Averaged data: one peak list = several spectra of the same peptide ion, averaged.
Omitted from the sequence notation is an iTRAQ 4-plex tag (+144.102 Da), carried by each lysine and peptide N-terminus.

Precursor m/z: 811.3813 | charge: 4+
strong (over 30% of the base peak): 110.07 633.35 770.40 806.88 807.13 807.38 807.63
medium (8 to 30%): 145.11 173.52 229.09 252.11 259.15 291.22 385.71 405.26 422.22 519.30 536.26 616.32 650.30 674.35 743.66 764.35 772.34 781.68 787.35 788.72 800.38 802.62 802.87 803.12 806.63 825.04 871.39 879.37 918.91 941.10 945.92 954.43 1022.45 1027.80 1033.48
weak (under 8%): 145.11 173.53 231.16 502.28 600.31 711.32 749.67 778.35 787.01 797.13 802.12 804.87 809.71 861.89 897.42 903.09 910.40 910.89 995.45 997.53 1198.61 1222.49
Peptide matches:
* NYNNNDNNDKNNNAHSNNIHNNNK 99%
Modified residues: only the fixed ones
Elemental formula: C121[13C]9H200N47[15N]3O48
Monoisotopic mass: 3241.4959 Da
Bonds covered: 20 of 23
Identified fragments:
807.38 → parent-NH3++++ iso1
807.63 → parent-NH3++++ iso2
110.07 → imm H
807.13 → parent-NH3++++
633.35 → y4
770.40 → y5
806.88 → parent-H2O++++
519.30 → y3
385.71 → y5++
259.15 → b1
787.35 → b18+++
405.26 → y2
879.37 → b6
954.43 → b14++
616.32 → y4-NH3
291.22 → y1
825.04 → b19+++
918.91 → b13++
145.11 → intact tag
536.26 → b3
788.72 → y18+++
674.35 → y15+++
650.30 → b4
945.92 → b14-NH3++
229.09 → int(NN)
764.35 → b5
422.22 → b2
941.10 → y22+++
252.11 → int(HN)
910.89 → b13-NH3++ iso1
502.28 → y3-NH3
1198.61 → y9
1222.49 → b9
861.89 → b12++
995.45 → y23+++
711.32 → b16+++
804.87 → b11++
903.09 → y21+++
231.16 → a1
910.40 → b13-NH3++
997.53 → y7

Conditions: Source species: Plasmodium falciparum. MS2 fragmentation method: HCD.